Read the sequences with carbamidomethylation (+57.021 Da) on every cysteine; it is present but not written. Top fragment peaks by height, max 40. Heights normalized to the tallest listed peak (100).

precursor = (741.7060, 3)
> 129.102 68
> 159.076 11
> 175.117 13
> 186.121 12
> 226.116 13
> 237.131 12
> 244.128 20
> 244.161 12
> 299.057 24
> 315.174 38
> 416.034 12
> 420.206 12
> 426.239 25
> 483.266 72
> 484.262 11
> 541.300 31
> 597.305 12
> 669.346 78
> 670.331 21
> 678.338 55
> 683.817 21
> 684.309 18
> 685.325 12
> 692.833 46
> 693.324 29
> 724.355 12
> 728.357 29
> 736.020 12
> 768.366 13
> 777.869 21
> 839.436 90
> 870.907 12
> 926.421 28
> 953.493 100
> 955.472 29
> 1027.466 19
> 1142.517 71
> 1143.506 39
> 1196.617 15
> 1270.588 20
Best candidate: SARPGQGNASTDKNVAWGPGPR - confident, 99%
Modifications: none | Precursor error: +0.9 ppm | Backbone bonds with an ion: 14 of 21 | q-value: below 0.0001 | Neutral mass: 2222.096 Da | Residues the ladder does not order: S1-A2, P4-Q6, G7-N8, V15-A16, P19-P21
Ion assignments: 953.493 (y9), 839.436 (y8), 669.346 (y6), 483.266 (y5), 1142.517 (b12), 692.833 (b14++), 315.174 (b3), 541.300 (y10++), 728.357 (y14++), 926.421 (b10), 426.239 (y4), 777.869 (b16++), 683.817 (b14-H2O++), 244.128 (internal DK), 1270.588 (b13), 1027.466 (b11), 684.309 (b14-NH3++), 1196.617 (y11), 175.117 (y1), 768.366 (b8), 736.020 (precursor-NH3+++), 420.206 (b9++), 870.907 (b17++), 597.305 (b6), 159.076 (b2)

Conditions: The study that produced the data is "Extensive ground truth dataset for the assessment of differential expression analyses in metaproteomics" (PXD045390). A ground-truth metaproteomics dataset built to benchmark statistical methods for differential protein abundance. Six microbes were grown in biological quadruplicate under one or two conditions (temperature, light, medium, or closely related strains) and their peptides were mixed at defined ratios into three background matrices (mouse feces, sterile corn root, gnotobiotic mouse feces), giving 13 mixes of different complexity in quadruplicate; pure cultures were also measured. The peptides come from proteins digested with trypsin. Measured on Orbitrap Exploris 480 (HCD).